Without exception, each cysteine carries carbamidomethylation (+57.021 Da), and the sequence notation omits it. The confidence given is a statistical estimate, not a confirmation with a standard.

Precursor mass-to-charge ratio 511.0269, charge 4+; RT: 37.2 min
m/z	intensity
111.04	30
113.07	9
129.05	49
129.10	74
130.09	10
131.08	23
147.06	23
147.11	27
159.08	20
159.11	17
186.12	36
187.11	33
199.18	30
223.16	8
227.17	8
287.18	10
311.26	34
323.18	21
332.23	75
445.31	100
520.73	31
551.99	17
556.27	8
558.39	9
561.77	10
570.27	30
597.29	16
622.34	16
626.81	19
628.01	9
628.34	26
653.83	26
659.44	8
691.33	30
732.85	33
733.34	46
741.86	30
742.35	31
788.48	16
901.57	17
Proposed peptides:
#1 GTNDMKQQHVIETLIGKK isolated at M+1 | probable, 90%
Molecular formula: C87H150N26O28S | Explained intensity: 70% | Species: Homo sapiens
Identified fragments: {"y4": 445.31, "y3": 332.23, "y1-18": 129.10, "b13-17(2+)": 733.34, "GK internal": 186.12, "b13-18(2+)": 732.85, "b9(2+)": 520.73, "b13(2+)+i": 742.35, "b13(2+)": 741.86, "b10(2+)": 570.27, "b12(2+)": 691.33, "LI-28 internal": 199.18, "y1": 147.11, "y16(3+)+i": 628.34, "a2": 131.08, "b2": 159.08, "b11(2+)": 626.81, "y8": 901.57, "y7": 788.48, "y1-17": 130.09, "y16(3+)": 628.01, "y5": 558.39, "y6": 659.44, "y4(2+)": 223.16, "LI internal": 227.17}

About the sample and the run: Taxon: Homo sapiens. Cleaved with trypsin. Fragmentation type: HCD.